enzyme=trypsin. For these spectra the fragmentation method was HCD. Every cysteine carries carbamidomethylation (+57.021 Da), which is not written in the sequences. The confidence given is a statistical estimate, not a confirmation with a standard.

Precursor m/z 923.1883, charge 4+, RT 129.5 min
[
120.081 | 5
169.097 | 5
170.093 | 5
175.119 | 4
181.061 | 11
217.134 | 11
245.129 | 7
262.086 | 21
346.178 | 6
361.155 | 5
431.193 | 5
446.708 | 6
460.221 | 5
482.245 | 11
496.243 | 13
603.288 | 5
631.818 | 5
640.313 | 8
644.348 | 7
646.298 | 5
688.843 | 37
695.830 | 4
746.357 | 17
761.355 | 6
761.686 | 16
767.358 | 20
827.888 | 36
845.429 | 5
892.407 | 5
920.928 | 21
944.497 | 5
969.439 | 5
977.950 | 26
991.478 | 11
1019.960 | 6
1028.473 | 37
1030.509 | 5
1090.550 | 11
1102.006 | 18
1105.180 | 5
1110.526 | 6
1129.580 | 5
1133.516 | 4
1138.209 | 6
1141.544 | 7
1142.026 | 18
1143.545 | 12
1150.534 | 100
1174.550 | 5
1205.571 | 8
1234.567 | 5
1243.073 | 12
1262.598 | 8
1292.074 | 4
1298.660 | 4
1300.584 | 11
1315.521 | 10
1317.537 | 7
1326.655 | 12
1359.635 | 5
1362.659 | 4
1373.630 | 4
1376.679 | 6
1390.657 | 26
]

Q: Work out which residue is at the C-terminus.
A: R = arginine.

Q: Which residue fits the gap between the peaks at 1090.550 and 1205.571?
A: The residue matching the gap of 115.021 is aspartate (D), residue mass 115.027.

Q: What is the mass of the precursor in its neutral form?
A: The m/z less the proton mass (1.00728), all multiplied by 4, is 3688.724 Da.

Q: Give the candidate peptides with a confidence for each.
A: NM(ox)VNFRNVVDGQPFTNWYDNGSNQVAFGRGNR
Estimated confidence: confident, 99%
Alternative assignments: none

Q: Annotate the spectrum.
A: y20²⁺ (1150.534); y13²⁺ (688.843); y18²⁺ (1028.473); y15²⁺ (827.888); y17²⁺ (977.950); b12 (1390.657); y16²⁺ (920.928); b2 (262.086); y20³⁺ (767.358); y19²⁺ (1102.006); y20-NH3²⁺ (1142.026); y14²⁺ (746.357); b8²⁺ (496.243); b12-CH4SO (1326.655); y30³⁺ (1143.545); internal PF-CO (217.134); b8 (991.478); y23²⁺ (1300.584); b9 (1090.550); b10 (1205.571); b11 (1262.598); internal PF (245.129); internal PFT (346.178); b7²⁺ (446.708); y29³⁺ (1110.526); y13 (1376.679); y18-NH3²⁺ (1019.960); y12²⁺ (631.818); y17-NH3²⁺ (969.439); b7 (892.407); b3 (361.155); internal PFTN (460.221); Imm-F (120.081); b10²⁺ (603.288); internal PFTNW (646.298); y22-NH3²⁺ (1234.567); y1 (175.119); a12 (1362.659); y23-NH3²⁺ (1292.074); b12²⁺ (695.830); b12-NH3 (1373.630)